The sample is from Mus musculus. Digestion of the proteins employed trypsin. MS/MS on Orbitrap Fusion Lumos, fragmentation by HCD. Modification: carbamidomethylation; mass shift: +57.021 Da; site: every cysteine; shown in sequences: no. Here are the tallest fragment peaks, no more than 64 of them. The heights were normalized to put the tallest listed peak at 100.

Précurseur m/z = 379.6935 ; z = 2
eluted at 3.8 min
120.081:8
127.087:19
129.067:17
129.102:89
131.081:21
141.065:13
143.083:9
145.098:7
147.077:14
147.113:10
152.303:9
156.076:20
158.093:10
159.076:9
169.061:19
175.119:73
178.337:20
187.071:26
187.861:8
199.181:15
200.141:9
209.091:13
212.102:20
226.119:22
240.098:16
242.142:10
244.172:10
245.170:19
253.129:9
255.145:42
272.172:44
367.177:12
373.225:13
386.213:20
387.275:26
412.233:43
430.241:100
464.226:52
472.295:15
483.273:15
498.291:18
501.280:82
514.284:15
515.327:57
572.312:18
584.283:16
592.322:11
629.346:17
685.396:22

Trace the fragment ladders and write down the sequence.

Precursor m/z = 379.6935, charge = 2+, neutral mass = 757.372 Da.

Stepping through the y ions from the C-terminus, beginning from water plus a proton (19.018):
y1 175.119: +156.101 = R
y2 272.172: +97.053 = P
y3 373.225: +101.053 = T
y4 430.241: +57.016 = G
y5 501.280: +71.039 = A
y6 572.312: +71.032 = A
y7 629.346: +57.034 = G
Gap between the last y ion and the whole peptide (MH+): 129.03 = E

With a calculated mass of 757.372 Da, EGAAGTPR is the matched peptide.

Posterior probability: 99%
What each peak is: int(GA) = 129.067; int(AA) = 143.083; y1-NH3 = 158.093; a2 = 159.076; b2-H2O = 169.061; y1 = 175.119; b2 = 187.071; b3-H2O = 240.098; y5-H2O 2+ = 242.142; y2-NH3 = 255.145; y2 = 272.172; y3 = 373.225; y4-H2O = 412.233; y4 = 430.241; y5-H2O = 483.273; y5 = 501.280; y6 = 572.312; y7 = 629.346